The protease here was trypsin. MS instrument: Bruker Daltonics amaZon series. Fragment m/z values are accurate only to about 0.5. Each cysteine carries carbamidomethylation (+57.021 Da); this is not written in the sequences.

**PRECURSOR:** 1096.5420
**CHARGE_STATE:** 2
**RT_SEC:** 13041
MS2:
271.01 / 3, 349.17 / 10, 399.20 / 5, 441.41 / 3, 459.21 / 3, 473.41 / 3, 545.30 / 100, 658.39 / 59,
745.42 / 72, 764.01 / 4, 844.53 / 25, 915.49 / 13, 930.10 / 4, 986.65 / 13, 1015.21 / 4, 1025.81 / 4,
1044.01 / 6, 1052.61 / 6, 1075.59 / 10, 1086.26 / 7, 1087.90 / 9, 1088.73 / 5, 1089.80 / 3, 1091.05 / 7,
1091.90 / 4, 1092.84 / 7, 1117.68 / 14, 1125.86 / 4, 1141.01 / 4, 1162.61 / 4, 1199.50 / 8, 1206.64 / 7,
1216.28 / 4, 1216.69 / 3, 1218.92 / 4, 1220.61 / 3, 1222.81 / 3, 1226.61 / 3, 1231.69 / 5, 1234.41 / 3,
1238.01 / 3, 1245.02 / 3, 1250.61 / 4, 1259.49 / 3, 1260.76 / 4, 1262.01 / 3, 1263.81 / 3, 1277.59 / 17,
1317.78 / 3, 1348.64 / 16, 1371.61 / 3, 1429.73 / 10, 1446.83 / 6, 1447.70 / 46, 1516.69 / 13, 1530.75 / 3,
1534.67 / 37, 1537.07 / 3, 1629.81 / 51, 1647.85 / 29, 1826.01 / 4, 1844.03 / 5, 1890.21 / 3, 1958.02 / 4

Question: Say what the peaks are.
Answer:
| m/z | ion |
|---|---|
| 349.17 | y3 |
| 545.30 | y5 |
| 658.39 | y6 |
| 745.42 | y7 |
| 844.53 | y8 |
| 915.49 | y9 |
| 986.65 | y10 |
| 1117.68 | y11 |
| 1317.78 | y13 |
| 1446.83 | y14 |
| 930.10 | y18²⁺ |
| 1075.59 | b10 |
| 1206.64 | b11 |
| 1277.59 | b12 |
| 1348.64 | b13 |
| 1447.70 | b14 |
| 1534.67 | b15 |
| 1647.85 | b16 |
| 1844.03 | b18 |
| 1259.49 | b12-H2O |
| 1516.69 | b15-H2O |
| 1629.81 | b16-H2O |
| 1826.01 | b18-H2O |
| 1429.73 | b14-H2O or y14-NH3 |
| 1087.90 | prec-H2O²⁺ |

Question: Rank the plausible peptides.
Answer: {"MSDPAMIESIMAAVSIPVMAK": "confident, 99%"}